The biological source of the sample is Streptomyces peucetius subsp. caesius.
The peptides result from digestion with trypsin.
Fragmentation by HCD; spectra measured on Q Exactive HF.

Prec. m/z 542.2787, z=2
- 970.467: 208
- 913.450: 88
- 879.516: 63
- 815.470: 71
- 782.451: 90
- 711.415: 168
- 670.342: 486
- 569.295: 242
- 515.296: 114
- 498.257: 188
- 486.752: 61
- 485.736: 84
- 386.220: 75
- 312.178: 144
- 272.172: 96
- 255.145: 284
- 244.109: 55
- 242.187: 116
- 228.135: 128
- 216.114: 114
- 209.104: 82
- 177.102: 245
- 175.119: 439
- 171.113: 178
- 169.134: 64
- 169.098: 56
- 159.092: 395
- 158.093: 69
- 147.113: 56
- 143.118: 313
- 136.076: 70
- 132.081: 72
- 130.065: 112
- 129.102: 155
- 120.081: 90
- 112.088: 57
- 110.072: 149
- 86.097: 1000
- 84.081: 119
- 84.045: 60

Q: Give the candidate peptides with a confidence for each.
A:
1. IGGWTAWHR [99%]

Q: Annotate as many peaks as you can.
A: {"imm(L/I)": 86.097, "imm(H)": 110.072, "imm(R-NH3)": 112.088, "a2": 143.118, "y1-NH3": 158.093, "imm(W)": 159.092, "b2": 171.113, "y1": 175.119, "int GW-CO": 216.114, "b3": 228.135, "int GW": 244.109, "y2": 312.178, "y8++": 485.736, "y3": 498.257, "y4": 569.295, "y5": 670.342, "y7": 913.450, "y8": 970.467}

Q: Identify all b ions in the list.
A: b2 and b3.